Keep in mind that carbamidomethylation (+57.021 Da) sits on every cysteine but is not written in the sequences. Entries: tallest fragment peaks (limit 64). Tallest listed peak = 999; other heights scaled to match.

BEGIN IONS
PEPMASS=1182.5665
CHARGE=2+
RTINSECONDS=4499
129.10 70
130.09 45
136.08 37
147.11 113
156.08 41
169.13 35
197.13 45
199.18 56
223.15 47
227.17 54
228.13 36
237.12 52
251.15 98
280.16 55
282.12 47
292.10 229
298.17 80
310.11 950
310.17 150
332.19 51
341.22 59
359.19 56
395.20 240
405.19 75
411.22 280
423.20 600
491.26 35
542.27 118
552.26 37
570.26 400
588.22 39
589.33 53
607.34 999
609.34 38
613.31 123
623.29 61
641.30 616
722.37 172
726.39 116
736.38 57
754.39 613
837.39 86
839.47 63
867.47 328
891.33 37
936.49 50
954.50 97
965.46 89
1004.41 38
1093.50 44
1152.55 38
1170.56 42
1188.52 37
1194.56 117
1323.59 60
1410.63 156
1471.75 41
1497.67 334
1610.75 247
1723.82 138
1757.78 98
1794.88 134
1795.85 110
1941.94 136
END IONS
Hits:
  GDHLFALLSSETQQDDPVTYK (0.99)
Modifications: none
Molecular formula: C104H158N26O37
Calculated mass: 2363.1281 Da
Matched intensity: 93%
Backbone bonds with an ion: 17 of 20
Stretches of unproven order: G1-H3, P17-V18
Annotated peaks:
- y1-H2O, 129.10
- y1-NH3, 130.09
- Imm-Y, 136.08
- y1, 147.11
- internal PV-CO, 169.13
- internal PV, 197.13
- internal LL-CO, 199.18
- internal HL-CO, 223.15
- internal LL, 227.17
- internal HL, 251.15
- internal PVT-H2O, 280.16
- a3, 282.12
- b3-H2O, 292.10
- internal PVT, 298.17
- b3, 310.11
- y2, 310.17
- internal LFA, 332.19
- a4, 395.20
- b4-H2O, 405.19
- y3, 411.22
- b4, 423.20
- a5, 542.27
- b5-H2O, 552.26
- b5, 570.26
- y5-H2O, 589.33
- y5, 607.34
- a6, 613.31
- b6-H2O, 623.29
- b6, 641.30
- y6, 722.37
- a7, 726.39
- b7-H2O, 736.38
- b7, 754.39
- y7, 837.39
- a8, 839.47
- b8, 867.47
- b9-H2O, 936.49
- b9, 954.50
- y8, 965.46
- y9, 1093.50
- b11-H2O, 1152.55
- y10, 1194.56
- y11, 1323.59
- y12, 1410.63
- y13, 1497.67
- y14, 1610.75
- y15, 1723.82
- b16, 1757.78
- y16, 1794.88
- y17, 1941.94

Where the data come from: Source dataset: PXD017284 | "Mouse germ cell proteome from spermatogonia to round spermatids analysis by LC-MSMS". Taxon: Mus musculus. Experimental condition: material: male germ cells; fraction: fraction 1. The digesting enzyme was trypsin. Precursors were fragmented using HCD; instrument: Q Exactive HF.